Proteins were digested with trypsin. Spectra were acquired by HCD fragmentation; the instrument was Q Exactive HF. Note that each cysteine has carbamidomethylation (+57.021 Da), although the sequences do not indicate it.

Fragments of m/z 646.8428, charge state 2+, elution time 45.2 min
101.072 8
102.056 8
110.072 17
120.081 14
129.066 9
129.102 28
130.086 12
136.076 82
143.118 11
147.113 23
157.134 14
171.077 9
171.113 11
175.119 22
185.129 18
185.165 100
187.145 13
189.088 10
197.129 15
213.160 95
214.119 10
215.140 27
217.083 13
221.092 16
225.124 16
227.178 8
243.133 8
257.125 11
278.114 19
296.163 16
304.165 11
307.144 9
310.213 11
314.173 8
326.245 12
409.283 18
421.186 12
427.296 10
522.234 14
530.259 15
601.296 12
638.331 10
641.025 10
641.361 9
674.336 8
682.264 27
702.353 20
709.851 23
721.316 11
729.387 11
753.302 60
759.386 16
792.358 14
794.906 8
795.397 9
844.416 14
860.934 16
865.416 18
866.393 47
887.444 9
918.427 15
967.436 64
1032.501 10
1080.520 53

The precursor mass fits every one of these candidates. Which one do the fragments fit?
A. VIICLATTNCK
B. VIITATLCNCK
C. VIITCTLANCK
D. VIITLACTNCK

D.

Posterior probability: 99%
Fragment ions:
* 129.102 = y1-H2O
* 130.086 = y1-NH3
* 147.113 = y1
* 157.134 = internal LA-CO
* 185.129 = internal LA
* 185.165 = a2
* 187.145 = internal IT-CO
* 197.129 = internal IT-H2O
* 213.160 = b2
* 215.140 = internal IT
* 227.178 = internal II
* 307.144 = y2
* 326.245 = b3
* 409.283 = b4-H2O
* 421.186 = y3
* 427.296 = b4
* 522.234 = y4
* 638.331 = p-NH3 2+
* 682.264 = y5
* 753.302 = y6
* 866.393 = y7
* 967.436 = y8
* 1080.520 = y9